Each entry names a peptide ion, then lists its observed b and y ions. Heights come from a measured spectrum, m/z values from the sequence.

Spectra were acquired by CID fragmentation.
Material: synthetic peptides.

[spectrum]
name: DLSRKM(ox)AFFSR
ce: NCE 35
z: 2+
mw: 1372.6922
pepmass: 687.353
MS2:
229.118,2% "b2"
262.151,2% "y2"
314.166,1% "y5++"
316.150,1% "b3"
374.195,1% "b6++"
409.219,4% "y3"
451.731,2% "y7++"
472.251,9% "b4"
483.247,2% "b8++"
556.288,8% "y4"
573.298,10% "y9++"
600.298,16% "b10++"
600.346,16% "b5"
627.325,11% "y5"
629.840,100% "y10++"
747.382,1% "b6"
774.360,20% "y6"
818.419,2% "b7"
902.455,8% "y7"
965.487,3% "b8"
1058.556,1% "y8"
1112.556,2% "b9"
1145.588,1% "y9"
1199.588,6% "b10"
1258.672,1% "y10"

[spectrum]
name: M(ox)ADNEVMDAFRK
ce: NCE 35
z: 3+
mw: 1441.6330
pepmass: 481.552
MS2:
147.113,2% "y1"
152.111,1% "y2++"
219.080,8% "b2"
261.163,14% "y4++"
303.214,2% "y2"
318.677,14% "y5++"
334.107,3% "b3"
384.197,63% "y6++"
433.731,48% "y7++"
448.150,17% "b4"
450.282,13% "y3"
498.253,4% "y8++"
521.319,9% "y4"
555.274,30% "y9++"
577.192,15% "b5"
612.788,100% "y10++"
636.346,27% "y5"
648.306,88% "y11++"
648.771,88% "b11++"
676.261,12% "b6"
767.387,14% "y6"
807.301,1% "b7"
866.455,1% "y7"
922.328,3% "b8"
993.365,1% "b9"
995.498,1% "y8"

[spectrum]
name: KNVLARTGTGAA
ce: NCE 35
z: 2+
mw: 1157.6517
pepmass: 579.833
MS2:
218.114,1% "y3"
243.145,8% "b2"
317.169,1% "y7++"
319.161,1% "y4"
342.214,12% "b3"
352.688,2% "y8++"
376.183,2% "y5"
409.230,2% "y9++"
420.756,2% "b8++"
455.298,9% "b4"
471.280,13% "b9++"
477.230,6% "y6"
499.791,18% "b10++"
526.335,50% "b5"
535.309,75% "b11++"
633.331,21% "y7"
682.436,15% "b6"
704.369,52% "y8"
783.484,5% "b7"
817.453,53% "y9"
840.505,9% "b8"
916.521,43% "y10"
941.553,4% "b9"
998.574,7% "b10"
1030.564,100% "y11"

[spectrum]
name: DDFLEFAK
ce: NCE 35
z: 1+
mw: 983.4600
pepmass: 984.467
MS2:
365.218,26% "y3"
378.130,14% "b3"
491.214,9% "b4"
494.261,15% "y4"
607.345,10% "y5"
620.256,29% "b5"
754.413,100% "y6"
767.325,26% "b6"
838.362,20% "b7"
869.440,43% "y7"

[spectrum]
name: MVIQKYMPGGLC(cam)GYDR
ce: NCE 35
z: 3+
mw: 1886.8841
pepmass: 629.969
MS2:
227.108,1% "y3++"
231.116,7% "b2"
290.146,1% "y2"
335.634,6% "y5++"
344.200,2% "b3"
382.212,1% "b6++"
392.176,2% "y6++"
420.687,2% "y7++"
447.732,4% "b7++"
449.198,1% "y8++"
453.209,2% "y3"
472.259,3% "b4"
496.259,2% "b8++"
497.724,58% "y9++"
510.231,12% "y4"
524.770,1% "b9++"
553.280,20% "b10++"
563.244,7% "y10++"
600.354,3% "b5"
609.822,15% "b11++"
644.776,1% "y11++"
670.261,19% "y5"
689.838,8% "b12++"
708.824,7% "y12++"
718.348,2% "b13++"
763.417,6% "b6"
772.853,20% "y13++"
783.345,3% "y6"
829.395,100% "y14++"
840.367,3% "y7"
857.393,3% "b15++"
878.929,11% "y15++"
894.458,31% "b7"
897.388,4% "y8"
991.510,1% "b8"
994.441,13% "y9"
1048.532,2% "b9"
1105.553,2% "b10"
1125.482,1% "y10"
1218.637,2% "b11"
1288.545,1% "y11"

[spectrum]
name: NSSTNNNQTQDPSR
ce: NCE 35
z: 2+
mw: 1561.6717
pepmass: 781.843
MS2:
359.204,38% "y3"
474.231,37% "y4"
530.244,2% "y9++"
602.289,7% "y5"
637.790,14% "y11++"
703.337,100% "y6"
724.822,19% "y13++"
831.396,5% "y7"
860.349,6% "b8"
945.438,14% "y8"
1059.481,5% "y9"
1089.456,3% "b10"
1173.524,5% "y10"
1204.483,28% "b11"
1274.572,5% "y11"
1361.604,4% "y12"

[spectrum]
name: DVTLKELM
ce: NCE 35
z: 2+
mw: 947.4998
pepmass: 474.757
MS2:
150.058,10% "y1"
215.103,28% "b2"
260.644,1% "y4++"
263.142,3% "y2"
279.168,1% "b5++"
316.150,9% "b3"
317.186,1% "y5++"
343.690,1% "b6++"
367.709,9% "y6++"
392.185,2% "y3"
400.232,4% "b7++"
417.244,1% "y7++"
429.234,5% "b4"
520.280,14% "y4"
557.329,2% "b5"
633.364,17% "y5"
686.372,6% "b6"
734.412,100% "y6"
799.456,45% "b7"
833.480,1% "y7"

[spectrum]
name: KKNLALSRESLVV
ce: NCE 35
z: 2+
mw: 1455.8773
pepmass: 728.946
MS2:
217.155,1% "y2"
257.197,2% "b2"
330.239,1% "y3"
371.240,1% "b3"
395.227,1% "y7++"
417.271,1% "y4"
456.293,1% "b8++"
484.324,3% "b4"
487.287,1% "y9++"
520.814,1% "b9++"
546.313,1% "y5"
555.361,4% "b5"
564.330,2% "b10++"
620.872,29% "b11++"
664.898,17% "y12++"
668.445,4% "b6"
670.406,100% "b12++"
702.414,5% "y6"
755.477,1% "b7"
789.446,7% "y7"
902.531,8% "y8"
911.578,2% "b8"
973.568,10% "y9"
1040.621,2% "b9"
1086.652,5% "y10"
1127.653,1% "b10"
1200.695,12% "y11"
1240.737,3% "b11"
1328.790,2% "y12"
1339.806,1% "b12"

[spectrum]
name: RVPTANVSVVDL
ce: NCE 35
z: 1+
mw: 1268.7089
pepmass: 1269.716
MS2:
454.277,1% "b4"
525.314,1% "b5"
532.298,1% "y5"
639.357,1% "b6"
738.426,1% "b7"
745.409,1% "y7"
825.458,1% "b8"
917.494,1% "y9"
924.526,1% "b9"
1014.547,1% "y10"
1023.595,4% "b10"
1113.615,1% "y11"
1138.621,100% "b11"

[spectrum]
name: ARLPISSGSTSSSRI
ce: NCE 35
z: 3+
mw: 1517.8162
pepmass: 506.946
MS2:
171.118,1% "b3++"
188.121,1% "y3++"
219.645,1% "b4++"
228.146,1% "b2"
275.153,1% "y5++"
276.187,1% "b5++"
288.203,5% "y2"
319.703,4% "b6++"
325.677,7% "y6++"
341.230,3% "b3"
363.219,6% "b7++"
369.193,4% "y7++"
375.235,18% "y3"
391.730,8% "b8++"
397.704,2% "y8++"
435.246,24% "b9++"
438.282,1% "b4"
462.267,42% "y4"
484.736,4% "y10++"
485.769,38% "b10++"
529.285,48% "b11++"
541.278,1% "y11++"
549.299,58% "y5"
551.366,12% "b5"
572.801,28% "b12++"
589.804,1% "y12++"
616.318,7% "b13++"
638.398,10% "b6"
646.346,2% "y13++"
650.347,13% "y6"
694.368,100% "b14++"
724.397,1% "y14++"
725.430,6% "b7"
737.379,5% "y7"
782.452,6% "b8"
794.400,3% "y8"
869.484,5% "b9"
881.432,1% "y9"
968.464,1% "y10"
970.532,1% "b10"
1057.564,1% "b11"
1081.548,1% "y11"
1231.628,1% "b13"

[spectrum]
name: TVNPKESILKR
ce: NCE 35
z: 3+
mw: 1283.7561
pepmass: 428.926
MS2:
152.111,1% "y2++"
175.119,5% "y1"
201.123,13% "b2"
208.653,1% "y3++"
265.195,1% "y4++"
303.214,3% "y2"
308.711,12% "y5++"
315.166,2% "b3"
335.182,1% "b6++"
373.232,4% "y6++"
378.698,1% "b7++"
412.219,3% "b4"
416.298,9% "y3"
435.240,1% "b8++"
437.279,6% "y7++"
485.806,25% "y8++"
529.382,2% "y4"
540.314,1% "b5"
542.827,100% "y9++"
555.830,2% "b10++"
592.362,4% "y10++"
616.414,2% "y5"
669.357,3% "b6"
745.457,3% "y6"
756.389,1% "b7"
869.473,1% "b8"
873.552,1% "y7"
970.604,1% "y8"

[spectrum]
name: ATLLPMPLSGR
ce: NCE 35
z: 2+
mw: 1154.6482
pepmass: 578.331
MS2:
173.092,1% "b2"
175.119,1% "y1"
232.140,1% "y2"
265.158,1% "y5++"
286.176,11% "b3"
319.172,1% "y3"
330.679,1% "y6++"
379.205,4% "y7++"
399.260,30% "b4"
432.257,1% "y4"
435.747,6% "y8++"
492.289,4% "y9++"
496.313,1% "b5"
529.309,4% "y5"
542.813,1% "y10++"
627.353,3% "b6"
660.350,1% "y6"
724.406,1% "b7"
757.403,100% "y7"
837.490,1% "b8"
870.487,4% "y8"
924.522,1% "b9"
981.544,1% "b10"
983.571,1% "y9"
1084.618,1% "y10"